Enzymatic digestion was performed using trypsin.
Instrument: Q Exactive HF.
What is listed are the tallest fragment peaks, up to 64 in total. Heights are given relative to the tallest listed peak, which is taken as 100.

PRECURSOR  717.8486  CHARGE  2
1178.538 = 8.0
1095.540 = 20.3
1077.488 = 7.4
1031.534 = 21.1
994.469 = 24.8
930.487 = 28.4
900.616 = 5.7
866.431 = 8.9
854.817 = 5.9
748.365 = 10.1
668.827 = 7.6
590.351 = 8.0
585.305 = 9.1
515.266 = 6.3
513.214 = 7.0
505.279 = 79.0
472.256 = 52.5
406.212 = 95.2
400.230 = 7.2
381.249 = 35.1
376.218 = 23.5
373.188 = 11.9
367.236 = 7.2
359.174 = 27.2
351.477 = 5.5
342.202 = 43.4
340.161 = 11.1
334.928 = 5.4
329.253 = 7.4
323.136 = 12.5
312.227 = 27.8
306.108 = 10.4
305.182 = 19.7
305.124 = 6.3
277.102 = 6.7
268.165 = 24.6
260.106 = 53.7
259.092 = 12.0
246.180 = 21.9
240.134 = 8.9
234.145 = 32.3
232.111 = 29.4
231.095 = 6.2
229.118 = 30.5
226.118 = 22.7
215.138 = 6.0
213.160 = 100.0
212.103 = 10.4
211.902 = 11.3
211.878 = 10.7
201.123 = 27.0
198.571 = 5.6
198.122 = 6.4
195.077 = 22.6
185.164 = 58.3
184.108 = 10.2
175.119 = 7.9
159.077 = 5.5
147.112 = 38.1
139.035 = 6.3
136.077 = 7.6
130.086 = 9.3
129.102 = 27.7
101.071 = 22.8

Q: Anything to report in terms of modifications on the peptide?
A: Yes. To be listed: oxidation on M8.

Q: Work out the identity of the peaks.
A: y1 at 147.112, y2 at 234.145, y3 at 305.182, y4 at 376.218, y6 at 590.351, y8 at 866.431, y11 at 1095.540, b2 at 212.103, b3 at 340.161, y1-H2O at 129.102, y1-NH3 at 130.086, y10-CH4SO at 930.487, y11-CH4SO at 1031.534, b2-NH3 at 195.077, b3-NH3 at 323.136, a2 at 184.108, immonium Q at 101.071

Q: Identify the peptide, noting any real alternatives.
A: NPQTGAEM[+15.9949]TIAASK 0.99

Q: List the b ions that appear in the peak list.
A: b2 and b3.

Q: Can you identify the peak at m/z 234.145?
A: m/z 234.145, ion y2, the last 2 residues (SK), charge 1+.

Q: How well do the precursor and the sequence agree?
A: The error is +0.4 ppm, given a calculated m/z of 717.8483.

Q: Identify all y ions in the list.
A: y1, y2, y3, y4, y6, y8 and y11.